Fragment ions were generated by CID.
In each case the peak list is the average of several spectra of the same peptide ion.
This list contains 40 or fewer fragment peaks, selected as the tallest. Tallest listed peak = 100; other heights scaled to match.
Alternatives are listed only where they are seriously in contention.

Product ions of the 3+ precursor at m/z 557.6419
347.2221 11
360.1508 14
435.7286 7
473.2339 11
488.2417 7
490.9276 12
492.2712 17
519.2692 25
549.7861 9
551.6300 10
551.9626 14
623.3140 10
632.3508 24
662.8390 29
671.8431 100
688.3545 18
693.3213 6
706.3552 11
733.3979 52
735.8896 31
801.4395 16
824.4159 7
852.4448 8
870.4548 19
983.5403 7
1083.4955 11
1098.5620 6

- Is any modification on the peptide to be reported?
  Yes. To report: deamidation on N12.

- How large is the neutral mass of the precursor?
  It comes to 1669.904 Da, via (m/z − 1.00728) × 3.

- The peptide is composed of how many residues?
  Length: 15 residues.

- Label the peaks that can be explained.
  347.2221 y3 +SIK
519.2692 y5 +GN(+0.98)
632.3508 y6 +I
733.3979 y7 +T
870.4548 y8 +H
435.7286 y8^2
983.5403 y9 +L
492.2712 y9^2
1098.5620 y10 +D
549.7861 y10^2
623.3140 y11^2 +F
671.8431 y12^2 +P
735.8896 y13^2 +K
490.9276 y13^3
688.3545 b6
801.4395 b7 +L
662.8390 b12^2
706.3552 b13^2 +S
852.4448 y8-18
551.6300 parent-18^3
551.9626 parent-17^3
360.1508 int. PFD
473.2339 int. PFDL
488.2417 int. KPFD

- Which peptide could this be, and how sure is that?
  SLKPFDLHTIGN(+0.98)SIK
Match confidence: 99%